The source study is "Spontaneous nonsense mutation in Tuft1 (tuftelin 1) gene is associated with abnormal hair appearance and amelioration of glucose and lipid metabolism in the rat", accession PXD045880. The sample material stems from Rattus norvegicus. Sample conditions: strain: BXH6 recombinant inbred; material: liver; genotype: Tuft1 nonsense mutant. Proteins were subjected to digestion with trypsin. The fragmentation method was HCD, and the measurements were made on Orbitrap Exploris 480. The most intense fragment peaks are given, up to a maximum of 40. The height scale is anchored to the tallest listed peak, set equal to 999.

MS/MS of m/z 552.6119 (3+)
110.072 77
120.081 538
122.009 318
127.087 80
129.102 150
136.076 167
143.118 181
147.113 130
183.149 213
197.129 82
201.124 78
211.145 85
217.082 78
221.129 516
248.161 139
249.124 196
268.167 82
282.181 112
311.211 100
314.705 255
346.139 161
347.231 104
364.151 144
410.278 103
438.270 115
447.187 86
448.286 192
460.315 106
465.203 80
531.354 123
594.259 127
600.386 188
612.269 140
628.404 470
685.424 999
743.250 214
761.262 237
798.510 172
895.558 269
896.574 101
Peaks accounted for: 147.113 -> y1 +K, 248.161 -> y2 +T, 347.231 -> y3 +V, 460.315 -> y4 +L, 531.354 -> y5 +A, 628.404 -> y6 +P, 314.705 -> y6²⁺, 685.424 -> y7 +G, 798.510 -> y8 +L, 895.558 -> y9 +P, 448.286 -> y9²⁺, 249.124 -> b2 +TF, 364.151 -> b3 +D, 465.203 -> b4 +T, 612.269 -> b5 +F, 761.262 -> b6 +C(+45.99), 129.102 -> y1-H2O, 346.139 -> b3-H2O, 447.187 -> b4-H2O, 594.259 -> b5-H2O, 743.250 -> b6-H2O, 221.129 -> a2, 183.149 -> int(PL-CO), 201.124 -> int(VT), 211.145 -> int(PL), 217.082 -> int(DT), 268.167 -> int(PLG), 282.181 -> int(PAL), 120.081 -> imm. F
Best match: TFDTFC(+45.99)PLGPALVTK
Est. probability: 0.99
Modifications: methylthio (MMTS) blocking on C6 | Monoisotopic mass: 1654.8099 Da | Matched intensity: 80% | Bonds covered: 13 of 14 | Protein: Oxaloacetate tautomerase Fahd2a, mitochondrial (Fahd2a, B2RYW9) | Protein positions: 209-223 | Neutral mass: 1654.814 Da | Order taken from the database: T1-F2